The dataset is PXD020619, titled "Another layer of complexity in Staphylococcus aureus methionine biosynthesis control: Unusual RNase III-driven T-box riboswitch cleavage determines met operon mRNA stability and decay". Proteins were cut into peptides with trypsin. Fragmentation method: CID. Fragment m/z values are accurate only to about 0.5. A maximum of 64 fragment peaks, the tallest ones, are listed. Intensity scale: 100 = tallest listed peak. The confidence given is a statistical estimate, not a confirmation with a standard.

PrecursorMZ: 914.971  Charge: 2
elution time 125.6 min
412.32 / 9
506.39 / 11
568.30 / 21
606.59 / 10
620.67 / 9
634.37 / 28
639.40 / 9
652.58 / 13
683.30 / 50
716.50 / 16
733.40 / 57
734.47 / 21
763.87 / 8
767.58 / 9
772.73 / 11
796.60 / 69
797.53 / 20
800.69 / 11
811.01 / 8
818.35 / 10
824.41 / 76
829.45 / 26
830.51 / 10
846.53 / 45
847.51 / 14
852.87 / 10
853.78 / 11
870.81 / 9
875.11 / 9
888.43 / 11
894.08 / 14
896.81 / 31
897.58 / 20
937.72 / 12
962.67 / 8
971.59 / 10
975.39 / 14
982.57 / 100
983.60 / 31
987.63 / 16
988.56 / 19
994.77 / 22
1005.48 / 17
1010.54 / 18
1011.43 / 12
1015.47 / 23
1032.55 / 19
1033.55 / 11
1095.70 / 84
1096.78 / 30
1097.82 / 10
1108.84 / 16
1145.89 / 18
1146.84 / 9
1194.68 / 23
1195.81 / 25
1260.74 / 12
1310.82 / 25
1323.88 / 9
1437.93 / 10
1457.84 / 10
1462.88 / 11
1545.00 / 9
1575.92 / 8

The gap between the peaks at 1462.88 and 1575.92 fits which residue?
Observed 113.04, residue mass 113.08, matched to leucine or isoleucine (L/I).

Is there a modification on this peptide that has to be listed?
Yes, the peptide has a heavy SILAC label on K17.

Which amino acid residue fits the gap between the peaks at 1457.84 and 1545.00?
The two peaks differ by 87.16; this matches serine (S), residue mass 87.03.

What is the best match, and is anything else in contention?
GNISFDSNGIGDWVIVK(+8.01) (prob. 0.99)

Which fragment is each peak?
b6 at 634.37, y5 at 652.58, y6 at 767.58, b8-NH3 at 818.35, y7 at 824.41, y8 at 937.72, b10-H2O at 987.63, b10-NH3 at 988.56, y9 at 994.77, b10 at 1005.48, y10 at 1108.84, y11 at 1195.81, y12 at 1310.82, y13 at 1457.84, b14 at 1462.88, y14 at 1545.00, b15 at 1575.92

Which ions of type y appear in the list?
y5, y6, y7, y8, y9, y10, y11, y12, y13 and y14.